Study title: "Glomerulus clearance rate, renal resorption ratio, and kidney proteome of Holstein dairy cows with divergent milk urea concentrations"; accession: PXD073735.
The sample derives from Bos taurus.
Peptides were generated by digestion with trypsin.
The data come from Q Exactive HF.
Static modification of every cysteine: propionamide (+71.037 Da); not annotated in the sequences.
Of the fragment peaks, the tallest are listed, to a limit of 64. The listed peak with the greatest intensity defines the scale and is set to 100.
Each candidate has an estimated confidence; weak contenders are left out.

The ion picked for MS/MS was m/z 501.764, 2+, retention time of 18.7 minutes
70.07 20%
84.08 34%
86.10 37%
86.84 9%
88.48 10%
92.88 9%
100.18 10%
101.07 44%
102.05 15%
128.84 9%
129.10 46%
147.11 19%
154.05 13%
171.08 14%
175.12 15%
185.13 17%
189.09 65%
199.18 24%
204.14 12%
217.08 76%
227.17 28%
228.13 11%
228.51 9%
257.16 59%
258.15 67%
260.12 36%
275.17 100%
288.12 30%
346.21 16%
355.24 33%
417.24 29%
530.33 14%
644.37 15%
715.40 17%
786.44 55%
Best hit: SEAANLAAAGK (confidence 0.99)
PTMs: none | Elemental formula: C41H71N13O16 | Calculated monoisotopic mass: 1001.5142 Da | Intensity explained: 76% | Bonds covered: 9 of 10 | Organism: Bos taurus
Ion assignments: 147.11 y1 +K; 204.14 y2 +G; 275.17 y3 +A; 346.21 y4 +A; 417.24 y5 +A; 530.33 y6 +L; 644.37 y7 +N; 715.40 y8 +A; 786.44 y9 +A; 217.08 b2 +SE; 288.12 b3 +A; 129.10 y1-H2O; 257.16 y3-H2O; 258.15 y3-NH3; 189.09 a2; 260.12 a3; 185.13 internal-LA; 228.13 internal-NL; 84.08 imm K-NH3; 86.10 imm L/I; 102.05 imm E